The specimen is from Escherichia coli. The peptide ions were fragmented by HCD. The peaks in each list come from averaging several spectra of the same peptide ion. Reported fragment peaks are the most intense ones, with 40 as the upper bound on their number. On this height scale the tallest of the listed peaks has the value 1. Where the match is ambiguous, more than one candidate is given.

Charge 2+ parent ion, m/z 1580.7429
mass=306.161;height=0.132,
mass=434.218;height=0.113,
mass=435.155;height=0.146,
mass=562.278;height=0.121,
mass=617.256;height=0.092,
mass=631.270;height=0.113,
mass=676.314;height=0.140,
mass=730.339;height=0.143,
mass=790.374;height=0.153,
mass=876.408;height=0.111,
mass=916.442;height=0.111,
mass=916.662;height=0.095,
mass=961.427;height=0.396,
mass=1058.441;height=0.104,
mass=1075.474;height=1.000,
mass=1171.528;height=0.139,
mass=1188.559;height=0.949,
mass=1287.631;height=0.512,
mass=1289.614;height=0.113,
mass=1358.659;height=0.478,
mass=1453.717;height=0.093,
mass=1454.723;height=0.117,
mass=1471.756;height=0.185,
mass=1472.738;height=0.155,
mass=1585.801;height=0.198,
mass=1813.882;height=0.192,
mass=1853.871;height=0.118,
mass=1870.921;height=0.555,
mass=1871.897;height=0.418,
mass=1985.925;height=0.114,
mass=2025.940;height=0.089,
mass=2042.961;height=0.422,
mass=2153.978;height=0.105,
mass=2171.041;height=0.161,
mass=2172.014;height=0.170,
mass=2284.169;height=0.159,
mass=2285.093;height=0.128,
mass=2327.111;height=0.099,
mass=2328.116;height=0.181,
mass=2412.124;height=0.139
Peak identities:
* 306.161 = y(2) +MR
* 434.218 = y(3) +Q
* 562.278 = y(4) +Q
* 676.314 = y(5) +N
* 790.374 = y(6) +N
* 961.427 = y(8) +GN
* 1075.474 = y(9) +N
* 1188.559 = y(10) +I
* 1287.631 = y(11) +V
* 1358.659 = y(12) +A
* 1471.756 = y(13) +L
* 1585.801 = y(14) +N
* 1813.882 = y(16) +PM
* 1870.921 = y(17) +G
* 1985.925 = y(18) +D
* 2042.961 = y(19) +G
* 2172.014 = y(20) +Q[+0.9840]
* 2285.093 = y(21) +L
* 435.155 = b(4)
* 876.408 = b(8)
* 1058.441 = y(9)-NH3
* 1171.528 = y(10)-NH3
* 1454.723 = y(13)-NH3
* 1853.871 = y(17)-NH3
* 2025.940 = y(19)-NH3
* 2153.978 = y(20)-H2O
* 631.270 = b(6)-H2O
* 730.339 = b(7)-H2O
* 1472.738 = y(13) isotope
* 1871.897 = y(17) isotope
Top hit: FDGDITVQLQ[+0.9840]GDGPMNLAVINGNNNQQMR [probable]
Cleavages seen: 19 of 28
Protein's organism: Escherichia coli
Residues whose order the peaks leave open: F1-D4, I5-Q8, P14-M15, G22-N23, M28-R29